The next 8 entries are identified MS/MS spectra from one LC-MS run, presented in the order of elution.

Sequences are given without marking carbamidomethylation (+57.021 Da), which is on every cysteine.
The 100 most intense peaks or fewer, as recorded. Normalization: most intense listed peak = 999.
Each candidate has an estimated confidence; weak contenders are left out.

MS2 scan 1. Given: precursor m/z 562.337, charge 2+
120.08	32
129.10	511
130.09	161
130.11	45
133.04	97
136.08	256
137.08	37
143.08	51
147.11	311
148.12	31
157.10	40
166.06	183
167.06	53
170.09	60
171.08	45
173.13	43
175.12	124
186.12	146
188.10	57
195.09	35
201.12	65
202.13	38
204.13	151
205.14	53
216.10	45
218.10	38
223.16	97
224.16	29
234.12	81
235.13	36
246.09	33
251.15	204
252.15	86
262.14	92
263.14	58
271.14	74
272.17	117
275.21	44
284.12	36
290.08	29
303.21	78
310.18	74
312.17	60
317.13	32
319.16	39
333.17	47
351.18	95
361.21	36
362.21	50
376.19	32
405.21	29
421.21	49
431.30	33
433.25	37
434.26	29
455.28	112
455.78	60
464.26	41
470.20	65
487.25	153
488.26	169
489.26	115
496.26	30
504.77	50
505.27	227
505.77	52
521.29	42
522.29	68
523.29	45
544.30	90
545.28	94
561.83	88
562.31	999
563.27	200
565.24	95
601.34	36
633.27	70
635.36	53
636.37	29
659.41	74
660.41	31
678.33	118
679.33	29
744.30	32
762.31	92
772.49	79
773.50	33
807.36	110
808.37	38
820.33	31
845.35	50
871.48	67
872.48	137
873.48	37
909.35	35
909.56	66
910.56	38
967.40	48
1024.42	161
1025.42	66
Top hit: NVHIIDGVKK at M+1
Posterior probability: 0.99
Elemental formula: C50H87N15O14
Share of listed intensity explained: 22%
Protein: Bombyrin (Q95P97)
Protein positions: 73-82
Taxon: Bombyx mori
Neutral mass: 1122.659 Da (M+1 peak)
Marked peaks: y1 (147.11), y2 (275.21), y4 (431.30), y6 (659.41), y7 (772.49), y8 (909.56), y8^2 (455.28), b3 (351.18), b4 (464.26), y1-H2O (129.10), y1-NH3 (130.09), b3-H2O (333.17), a2 (186.12), y1-H2O 13C (130.11), y1 13C (148.12), y8^2 13C (455.78), y6 13C (660.41), y7 13C (773.50), y8 13C (910.56)

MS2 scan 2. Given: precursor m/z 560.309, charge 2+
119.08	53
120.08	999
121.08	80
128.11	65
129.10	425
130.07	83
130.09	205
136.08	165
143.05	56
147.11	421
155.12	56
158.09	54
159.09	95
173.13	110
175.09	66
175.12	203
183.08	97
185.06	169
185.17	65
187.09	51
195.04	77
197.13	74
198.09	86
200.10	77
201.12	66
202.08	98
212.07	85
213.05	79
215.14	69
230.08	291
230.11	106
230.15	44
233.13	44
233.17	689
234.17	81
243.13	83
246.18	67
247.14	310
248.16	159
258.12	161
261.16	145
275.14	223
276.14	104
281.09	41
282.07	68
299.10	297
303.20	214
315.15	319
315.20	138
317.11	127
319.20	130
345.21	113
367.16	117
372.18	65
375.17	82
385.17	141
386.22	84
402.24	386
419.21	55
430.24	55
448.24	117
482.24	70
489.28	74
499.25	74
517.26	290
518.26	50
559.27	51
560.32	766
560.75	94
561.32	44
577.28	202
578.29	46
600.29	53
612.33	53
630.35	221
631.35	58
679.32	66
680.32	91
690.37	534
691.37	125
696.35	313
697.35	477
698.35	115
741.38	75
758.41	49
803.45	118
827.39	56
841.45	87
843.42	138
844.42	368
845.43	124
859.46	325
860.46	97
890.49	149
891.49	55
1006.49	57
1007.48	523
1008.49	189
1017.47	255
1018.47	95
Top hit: FITQLN[Deamidated]GPTK
Posterior probability: 0.99
Elemental formula: C51H82N12O16
Share of listed intensity explained: 32%
Protein: KETTIN (Bmkettin, Q8T103)
Protein positions: 1847-1856
Taxon: Bombyx mori
Neutral mass: 1118.603 Da
Marked peaks: y1 (147.11), y3 (345.21), y4 (402.24), y5 (517.26), y6 (630.35), y7 (758.41), y8 (859.46), y8^2 (430.24), b2 (261.16), y1-H2O (129.10), y1-NH3 (130.09), y2-H2O (230.15), y5-H2O (499.25), y6-H2O (612.33), y7-NH3 (741.38), y8-H2O (841.45), a2 (233.17), immonium F (120.08), immonium F 13C (121.08), a2 13C (234.17), y5 13C (518.26), y6 13C (631.35), y8 13C (860.46)

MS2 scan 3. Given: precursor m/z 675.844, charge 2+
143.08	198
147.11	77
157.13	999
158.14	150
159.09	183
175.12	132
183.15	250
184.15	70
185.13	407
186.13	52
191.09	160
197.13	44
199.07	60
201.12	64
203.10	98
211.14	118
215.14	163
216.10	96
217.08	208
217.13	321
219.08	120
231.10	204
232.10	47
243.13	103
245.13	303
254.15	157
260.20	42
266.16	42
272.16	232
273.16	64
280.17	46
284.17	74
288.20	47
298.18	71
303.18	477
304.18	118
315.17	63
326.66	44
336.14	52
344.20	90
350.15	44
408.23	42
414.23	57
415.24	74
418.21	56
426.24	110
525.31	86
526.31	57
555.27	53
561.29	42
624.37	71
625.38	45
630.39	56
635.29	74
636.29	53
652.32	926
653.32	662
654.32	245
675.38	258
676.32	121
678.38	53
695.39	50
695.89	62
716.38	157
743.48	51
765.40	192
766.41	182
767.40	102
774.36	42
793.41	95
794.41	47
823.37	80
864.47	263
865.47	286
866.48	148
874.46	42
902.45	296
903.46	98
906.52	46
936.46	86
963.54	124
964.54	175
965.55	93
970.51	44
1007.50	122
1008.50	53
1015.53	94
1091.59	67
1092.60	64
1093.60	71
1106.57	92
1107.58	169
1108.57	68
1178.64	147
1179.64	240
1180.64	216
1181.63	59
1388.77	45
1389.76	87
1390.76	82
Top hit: PFVALFDNYHK
Posterior probability: 0.90
Elemental formula: C66H91N15O16
Share of listed intensity explained: 10%
Protein: EndoU domain-containing protein (101740108, A0A8R2APU2)
Protein positions: 141-151
Taxon: Bombyx mori
Neutral mass: 1349.673 Da
Marked peaks: y1 (147.11), y2 (284.17), y4 (561.29), y6 (823.37), y7 (936.46), y8 (1007.50), y9 (1106.57), b2 (245.13), b3 (344.20), b4 (415.24), y2-H2O (266.16), a2 (217.13), y8 13C (1008.50)

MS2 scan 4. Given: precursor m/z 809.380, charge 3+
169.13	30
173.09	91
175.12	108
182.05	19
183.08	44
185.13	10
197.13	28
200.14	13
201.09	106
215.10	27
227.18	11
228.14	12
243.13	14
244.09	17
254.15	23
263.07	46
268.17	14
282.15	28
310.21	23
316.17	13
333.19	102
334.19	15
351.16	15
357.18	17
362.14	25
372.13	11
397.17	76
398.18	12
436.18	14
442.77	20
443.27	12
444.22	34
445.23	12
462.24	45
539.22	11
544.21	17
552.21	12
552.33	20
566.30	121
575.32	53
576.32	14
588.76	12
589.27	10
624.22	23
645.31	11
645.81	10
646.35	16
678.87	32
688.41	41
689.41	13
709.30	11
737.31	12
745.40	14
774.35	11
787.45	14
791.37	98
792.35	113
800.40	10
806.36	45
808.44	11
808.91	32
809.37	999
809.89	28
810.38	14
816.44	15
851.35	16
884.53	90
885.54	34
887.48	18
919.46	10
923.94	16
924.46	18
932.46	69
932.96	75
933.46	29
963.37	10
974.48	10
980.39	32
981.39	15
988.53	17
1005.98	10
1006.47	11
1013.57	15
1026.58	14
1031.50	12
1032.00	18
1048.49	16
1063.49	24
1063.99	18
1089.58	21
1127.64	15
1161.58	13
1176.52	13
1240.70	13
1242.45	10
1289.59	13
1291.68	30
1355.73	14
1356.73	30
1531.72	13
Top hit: EAVDM[Oxidation]PCNHDLNEPVIIEWK at M+1
Posterior probability: 0.99
Elemental formula: C105H161N27O35S2
Share of listed intensity explained: 35%
Neutral mass: 2425.118 Da (M+1 peak)
Marked peaks: y2 (333.19), y3 (462.24), y4 (575.32), y5 (688.41), y7 (884.53), y7^2 (442.77), y8 (1013.57), y10 (1240.70), y11 (1355.73), y15^2 (932.46), y16^2 (1005.98), y17^2 (1063.49), b2 (201.09), y2-NH3 (316.17), y3-H2O (444.22), y15-NH3^2 (923.94), b2-H2O (183.08), b3-H2O (282.15), b4-H2O (397.17), b5-H2O (544.21), a2 (173.09), internal PVI (310.21), internal LNE (357.18), internal VDM[Oxidation] (362.14), internal PCNHD (624.22), internal PCNHDL (737.31), y2 13C (334.19), b4-H2O 13C (398.18), y7^2 13C (443.27), y3-H2O 13C (445.23), y4 13C (576.32), y5 13C (689.41), y7 13C (885.54), y15^2 13C (932.96), y15^2 13C2 (933.46), y17^2 13C (1063.99), y11 13C (1356.73)

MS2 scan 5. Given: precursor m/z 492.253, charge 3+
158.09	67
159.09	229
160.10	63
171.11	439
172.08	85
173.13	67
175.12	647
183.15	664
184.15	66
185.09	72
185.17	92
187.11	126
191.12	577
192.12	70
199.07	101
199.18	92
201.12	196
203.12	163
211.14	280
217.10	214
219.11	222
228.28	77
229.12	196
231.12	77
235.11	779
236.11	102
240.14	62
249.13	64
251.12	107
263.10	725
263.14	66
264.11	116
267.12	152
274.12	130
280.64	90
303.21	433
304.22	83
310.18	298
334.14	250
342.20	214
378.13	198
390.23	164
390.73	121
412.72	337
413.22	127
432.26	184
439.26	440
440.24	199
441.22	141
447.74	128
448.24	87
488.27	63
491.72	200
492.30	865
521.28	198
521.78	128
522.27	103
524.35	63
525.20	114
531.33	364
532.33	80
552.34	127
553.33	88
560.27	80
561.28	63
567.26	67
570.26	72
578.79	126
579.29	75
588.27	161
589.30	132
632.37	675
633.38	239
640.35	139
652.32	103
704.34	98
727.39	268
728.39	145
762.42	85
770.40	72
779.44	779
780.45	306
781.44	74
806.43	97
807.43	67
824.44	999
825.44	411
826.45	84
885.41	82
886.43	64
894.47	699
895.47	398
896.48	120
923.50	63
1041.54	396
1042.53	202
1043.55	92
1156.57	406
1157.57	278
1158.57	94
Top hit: VAFDFDFTVEKR at M+1
Posterior probability: 0.99
Elemental formula: C69H100N16O20
Share of listed intensity explained: 41%
Protein: Odorant binding protein (fmxg11J9, C0SQ82)
Protein positions: 153-164
Taxon: Bombyx mori
Neutral mass: 1473.737 Da (M+1 peak)
Marked peaks: y1 (175.12), y2 (303.21), y3 (432.26), y4 (531.33), y5 (632.37), y6 (779.44), y6^2 (390.23), y7 (894.47), y7^2 (447.74), y8 (1041.54), y8^2 (521.28), y9 (1156.57), y9^2 (578.79), y10^2 (652.32), b2 (171.11), y1-NH3 (158.09), y6-NH3 (762.42), internal AFD (334.14), internal DFD (378.13), internal FDFD (525.20), y2 13C (304.22), y6^2 13C (390.73), y7^2 13C (448.24), y8^2 13C (521.78), y8^2 13C2 (522.27), y4 13C (532.33), y5 13C (633.38), y6 13C (780.45), y7 13C (895.47), y7 13C2 (896.48), y8 13C (1042.53), y8 13C2 (1043.55), y9 13C (1157.57), y9 13C2 (1158.57)

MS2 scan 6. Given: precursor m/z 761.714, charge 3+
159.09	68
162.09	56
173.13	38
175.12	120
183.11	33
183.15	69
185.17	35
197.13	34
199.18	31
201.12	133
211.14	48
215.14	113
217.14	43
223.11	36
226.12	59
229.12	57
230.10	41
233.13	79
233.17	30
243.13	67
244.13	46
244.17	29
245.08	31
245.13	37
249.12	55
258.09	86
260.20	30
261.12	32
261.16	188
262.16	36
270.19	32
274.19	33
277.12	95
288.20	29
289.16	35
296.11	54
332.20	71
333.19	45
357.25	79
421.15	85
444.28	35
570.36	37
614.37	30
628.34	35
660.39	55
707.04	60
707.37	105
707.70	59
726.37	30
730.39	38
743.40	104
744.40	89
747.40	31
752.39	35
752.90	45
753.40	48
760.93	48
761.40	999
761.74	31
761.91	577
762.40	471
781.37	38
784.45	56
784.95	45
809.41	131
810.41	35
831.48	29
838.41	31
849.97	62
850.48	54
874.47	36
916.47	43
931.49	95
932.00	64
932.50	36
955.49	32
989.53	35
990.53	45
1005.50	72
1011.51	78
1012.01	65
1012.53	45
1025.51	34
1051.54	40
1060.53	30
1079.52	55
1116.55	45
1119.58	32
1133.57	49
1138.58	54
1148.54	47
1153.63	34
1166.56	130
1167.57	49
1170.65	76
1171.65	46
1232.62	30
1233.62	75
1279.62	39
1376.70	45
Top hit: YPCYMGINIPTREELIANK at M+1
Posterior probability: 0.90
Elemental formula: C101H160N26O30S2
Share of listed intensity explained: 16%
Neutral mass: 2282.120 Da (M+1 peak)
Marked peaks: y2 (261.16), y3 (332.20), y10 (1170.65), y14^2 (784.45), y15^2 (849.97), y16^2 (931.49), b2 (261.12), b3 (421.15), b17^2 (1011.51), y2-NH3 (244.13), y10-NH3 (1153.63), y18-NH3^2 (1051.54), a2 (233.13), y2 13C (262.16), y14^2 13C (784.95), y15^2 13C (850.48), b17^2 13C (1012.01), y10 13C (1171.65)

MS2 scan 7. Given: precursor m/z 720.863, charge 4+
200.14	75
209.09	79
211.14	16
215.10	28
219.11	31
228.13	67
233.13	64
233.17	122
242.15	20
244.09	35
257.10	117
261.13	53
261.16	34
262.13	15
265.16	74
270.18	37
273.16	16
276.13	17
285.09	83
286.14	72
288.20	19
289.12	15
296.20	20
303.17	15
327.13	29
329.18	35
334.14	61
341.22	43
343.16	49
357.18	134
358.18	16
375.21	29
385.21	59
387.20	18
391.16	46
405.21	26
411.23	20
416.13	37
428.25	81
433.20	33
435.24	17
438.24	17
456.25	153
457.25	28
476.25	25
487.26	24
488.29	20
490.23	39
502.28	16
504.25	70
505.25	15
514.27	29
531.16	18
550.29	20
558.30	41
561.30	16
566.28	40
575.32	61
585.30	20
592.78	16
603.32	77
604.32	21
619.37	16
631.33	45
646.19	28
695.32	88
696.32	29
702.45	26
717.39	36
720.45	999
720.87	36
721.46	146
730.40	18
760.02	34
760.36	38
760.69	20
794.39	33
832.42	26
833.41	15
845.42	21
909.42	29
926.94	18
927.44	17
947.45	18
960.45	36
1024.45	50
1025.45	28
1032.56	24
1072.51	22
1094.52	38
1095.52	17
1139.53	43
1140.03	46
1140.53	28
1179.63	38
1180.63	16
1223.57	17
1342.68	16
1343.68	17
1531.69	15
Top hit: FINLLPNDVHAIGNHEFDDGVADLSR at M+2
Posterior probability: 0.90
Elemental formula: C127H192N36O41
Share of listed intensity explained: 14%
Protein: Apyrase (A0A8R1WP37)
Protein positions: 101-126
Taxon: Bombyx mori
Neutral mass: 2879.423 Da (M+2 peak)
Marked peaks: y5 (561.30), y7 (717.39), y8 (832.42), y9 (947.45), y10 (1094.52), y11 (1223.57), y14 (1531.69), y17^2 (926.94), y21^2 (1139.53), y21^3 (760.02), b2 (261.16), b3 (375.21), b4 (488.29), b19-H2O^2 (1072.51), a2 (233.17), y21^3 13C (760.36), y21^3 13C2 (760.69), y8 13C (833.41), y17^2 13C (927.44), y10 13C (1095.52), y21^2 13C (1140.03), y21^2 13C2 (1140.53)

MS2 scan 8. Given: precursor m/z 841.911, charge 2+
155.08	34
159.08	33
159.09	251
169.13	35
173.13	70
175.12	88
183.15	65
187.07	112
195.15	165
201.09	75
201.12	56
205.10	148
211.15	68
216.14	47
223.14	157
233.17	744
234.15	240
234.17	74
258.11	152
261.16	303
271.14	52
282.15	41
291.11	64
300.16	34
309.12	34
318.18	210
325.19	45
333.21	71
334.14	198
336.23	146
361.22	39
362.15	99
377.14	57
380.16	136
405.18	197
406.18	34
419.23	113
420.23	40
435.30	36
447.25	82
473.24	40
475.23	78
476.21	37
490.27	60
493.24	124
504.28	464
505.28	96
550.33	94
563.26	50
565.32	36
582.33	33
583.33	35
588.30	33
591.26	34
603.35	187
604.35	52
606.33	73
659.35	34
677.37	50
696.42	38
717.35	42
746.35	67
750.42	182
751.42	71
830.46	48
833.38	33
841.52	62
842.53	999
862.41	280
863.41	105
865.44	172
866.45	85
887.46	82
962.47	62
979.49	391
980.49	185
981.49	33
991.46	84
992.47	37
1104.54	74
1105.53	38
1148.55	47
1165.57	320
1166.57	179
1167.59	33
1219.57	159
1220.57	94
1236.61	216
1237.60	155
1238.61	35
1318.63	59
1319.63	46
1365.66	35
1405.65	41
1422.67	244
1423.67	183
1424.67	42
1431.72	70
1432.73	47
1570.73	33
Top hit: IFGEAWNDFVGNVSK
Posterior probability: 0.99
Elemental formula: C78H111N19O23
Share of listed intensity explained: 58%
Protein: CHK kinase-like domain-containing protein (101742632, A0A8R1WI00)
Protein positions: 185-199
Taxon: Bombyx mori
Neutral mass: 1681.807 Da
Marked peaks: y2 (234.15), y3 (333.21), y4 (447.25), y5 (504.28), y6 (603.35), y7 (750.42), y8 (865.44), y9 (979.49), y10 (1165.57), y11 (1236.61), y12 (1365.66), y13 (1422.67), b2 (261.16), b3 (318.18), y2-H2O (216.14), y9-NH3 (962.47), y10-NH3 (1148.55), y11-NH3 (1219.57), y13-NH3 (1405.65), a2 (233.17), internal GE-CO (159.08), internal GE (187.07), internal EA (201.09), internal FG (205.10), internal VGN (271.14), internal FGE (334.14), internal FGEA (405.18), immonium W (159.09), a2 13C (234.17), internal FGEA 13C (406.18), y5 13C (505.28), y6 13C (604.35), y7 13C (751.42), y8 13C (866.45), y9 13C (980.49), y9 13C2 (981.49), y10 13C (1166.57), y11-NH3 13C (1220.57), y11 13C (1237.60), y11 13C2 (1238.61), y13 13C (1423.67), y13 13C2 (1424.67)

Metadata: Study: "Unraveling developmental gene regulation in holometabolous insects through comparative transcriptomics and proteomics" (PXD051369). Species sampled: Bombyx mori. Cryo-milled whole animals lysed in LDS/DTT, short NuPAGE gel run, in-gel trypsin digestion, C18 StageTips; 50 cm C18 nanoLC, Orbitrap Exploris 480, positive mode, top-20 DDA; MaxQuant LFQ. Experimental condition: material: whole animal; time: pupa, day 3 post-pupation; stage: pupa. Proteolysis was carried out with trypsin. Acquisition: HCD on Orbitrap Exploris 480.